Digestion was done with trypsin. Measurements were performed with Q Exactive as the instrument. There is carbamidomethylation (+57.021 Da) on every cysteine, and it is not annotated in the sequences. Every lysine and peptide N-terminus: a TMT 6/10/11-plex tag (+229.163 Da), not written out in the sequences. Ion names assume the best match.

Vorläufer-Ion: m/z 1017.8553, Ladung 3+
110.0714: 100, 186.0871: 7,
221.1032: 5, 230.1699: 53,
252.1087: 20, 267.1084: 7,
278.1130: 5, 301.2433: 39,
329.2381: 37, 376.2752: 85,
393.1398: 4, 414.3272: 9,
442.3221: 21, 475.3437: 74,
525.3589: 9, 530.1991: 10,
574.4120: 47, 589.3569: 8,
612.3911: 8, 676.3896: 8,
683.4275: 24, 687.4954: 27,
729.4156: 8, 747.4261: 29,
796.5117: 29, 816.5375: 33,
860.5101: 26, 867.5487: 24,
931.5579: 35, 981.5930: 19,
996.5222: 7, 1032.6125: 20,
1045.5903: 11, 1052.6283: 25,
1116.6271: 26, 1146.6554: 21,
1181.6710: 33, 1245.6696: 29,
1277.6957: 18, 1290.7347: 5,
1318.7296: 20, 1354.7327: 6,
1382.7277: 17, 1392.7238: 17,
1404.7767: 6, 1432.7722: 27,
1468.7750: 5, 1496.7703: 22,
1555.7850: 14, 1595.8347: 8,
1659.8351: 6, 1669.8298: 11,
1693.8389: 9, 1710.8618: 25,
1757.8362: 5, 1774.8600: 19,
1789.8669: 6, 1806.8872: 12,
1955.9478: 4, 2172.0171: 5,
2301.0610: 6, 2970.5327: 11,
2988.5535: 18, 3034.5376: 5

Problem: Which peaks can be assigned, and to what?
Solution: 376.2752 [y1], 475.3437 [y2], 574.4120 [y3], 687.4954 [y4], 816.5375 [y5], 1032.6125 [y7], 1146.6554 [y8], 1277.6957 [y9], 1392.7238 [y10], 1555.7850 [y11], 1669.8298 [y12], 1806.8872 [y13], 329.2381 [b1], 442.3221 [b2], 589.3569 [b3], 676.3896 [b4], 747.4261 [b5], 860.5101 [b6], 1045.5903 [b8], 1116.6271 [b9], 1245.6696 [b10], 1382.7277 [b11], 1496.7703 [b12], 1659.8351 [b13], 1774.8600 [b14], 1789.8669 [y13-17], 525.3589 [b3-64], 612.3911 [b4-64], 683.4275 [b5-64], 729.4156 [b5-18], 796.5117 [b6-64], 867.5487 [b7-64], 981.5930 [b8-64], 1052.6283 [b9-64], 1181.6710 [b10-64], 1318.7296 [b11-64], 1432.7722 [b12-64], 1595.8347 [b13-64], 1710.8618 [b14-64], 1757.8362 [b14-17], 1955.9478 [b16-64], 2172.0171 [b18-64], 2301.0610 [b19-64], 301.2433 [a1], 414.3272 [a2], 1354.7327 [a11], 1468.7750 [a12], 996.5222 [precursor-64^3], 186.0871 [internal AN], 252.1087 [internal HN], 267.1084 [internal EH], 278.1130 [internal NY], 393.1398 [internal NYD], 530.1991 [internal HNYD], 110.0714 [imm(H)], 230.1699 [cleaved tag]

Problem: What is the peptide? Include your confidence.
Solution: VLM(+15.99)SALANAEHNYDMNTDELVVK (high)

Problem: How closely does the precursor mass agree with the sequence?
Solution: Computed m/z 1017.8559, giving -0.6 ppm error.

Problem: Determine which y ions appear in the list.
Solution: y1, y2, y3, y4, y5, y7, y8, y9, y10, y11, y12 and y13.